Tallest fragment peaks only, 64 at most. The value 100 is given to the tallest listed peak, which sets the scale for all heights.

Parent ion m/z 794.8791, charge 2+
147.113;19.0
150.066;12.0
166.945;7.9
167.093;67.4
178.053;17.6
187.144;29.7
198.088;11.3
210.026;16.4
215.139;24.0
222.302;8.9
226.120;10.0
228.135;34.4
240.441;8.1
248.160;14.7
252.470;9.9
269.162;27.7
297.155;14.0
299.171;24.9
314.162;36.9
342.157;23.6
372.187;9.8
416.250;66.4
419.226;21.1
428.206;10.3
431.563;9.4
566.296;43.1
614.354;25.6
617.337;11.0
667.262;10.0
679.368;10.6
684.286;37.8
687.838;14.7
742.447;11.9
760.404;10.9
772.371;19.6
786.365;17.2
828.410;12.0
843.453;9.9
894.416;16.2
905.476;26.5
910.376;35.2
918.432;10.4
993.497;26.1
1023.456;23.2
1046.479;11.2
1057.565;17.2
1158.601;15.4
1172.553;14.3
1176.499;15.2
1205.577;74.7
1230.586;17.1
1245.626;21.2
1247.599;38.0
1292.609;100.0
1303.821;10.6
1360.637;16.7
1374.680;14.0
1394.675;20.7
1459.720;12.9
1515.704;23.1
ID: H[Carbamidomethyl]FNNNPEIFGSQK
Probability correct: 75%
Runners-up: [Carbamidomethyl]-HFNNNPEIFGSQK (10%)
Protein match: RNA-binding protein 28 (Rbm28, Q8CGC6)
Position in protein: 549-561
Measured neutral mass: 1587.744 Da
Explained peaks (first sequence):
147.113;19.0 [y1]
150.066;12.0 [?]
166.945;7.9 [?]
167.093;67.4 [a1]
178.053;17.6 [?]
187.144;29.7 [?]
198.088;11.3 [?]
210.026;16.4 [?]
215.139;24.0 [?]
222.302;8.9 [?]
226.120;10.0 [?]
228.135;34.4 [?]
240.441;8.1 [?]
248.160;14.7 [?]
252.470;9.9 [?]
269.162;27.7 [?]
297.155;14.0 [?]
299.171;24.9 [?]
314.162;36.9 [a2]
342.157;23.6 [b2]
372.187;9.8 [?]
416.250;66.4 [?]
419.226;21.1 [y4]
428.206;10.3 [a3]
431.563;9.4 [?]
566.296;43.1 [y5]
614.354;25.6 [?]
617.337;11.0 [?]
667.262;10.0 [b5-NH3]
679.368;10.6 [y6]
684.286;37.8 [b5]
687.838;14.7 [?]
742.447;11.9 [?]
760.404;10.9 [?]
772.371;19.6 [?]
786.365;17.2 [p-NH3²⁺]
828.410;12.0 [?]
843.453;9.9 [?]
894.416;16.2 [?]
905.476;26.5 [y8]
910.376;35.2 [b7]
918.432;10.4 [?]
993.497;26.1 [?]
1023.456;23.2 [b8]
1046.479;11.2 [?]
1057.565;17.2 [?]
1158.601;15.4 [?]
1172.553;14.3 [?]
1176.499;15.2 [?]
1205.577;74.7 [?]
1230.586;17.1 [y11-NH3]
1245.626;21.2 [?]
1247.599;38.0 [y11]
1292.609;100.0 [?]
1303.821;10.6 [?]
1360.637;16.7 [?]
1374.680;14.0 [?]
1394.675;20.7 [y12]
1459.720;12.9 [?]
1515.704;23.1 [?]

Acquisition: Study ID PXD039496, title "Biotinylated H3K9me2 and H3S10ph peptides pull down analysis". Material from Mus musculus was analysed. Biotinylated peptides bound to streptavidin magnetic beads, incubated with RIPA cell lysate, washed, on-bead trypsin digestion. Sample details: strain: EGFP-SSC cell line; material: spermatogonial stem cell lysate; treatment: H3K9me2 peptide bait; time: 48 h differentiation co-culture; extract: biotin-streptavidin peptide pull-down, on-bead digest. Proteolysis: trypsin. Instrument used: Orbitrap Fusion Lumos. Note that fragments of known charge are reported as if singly charged.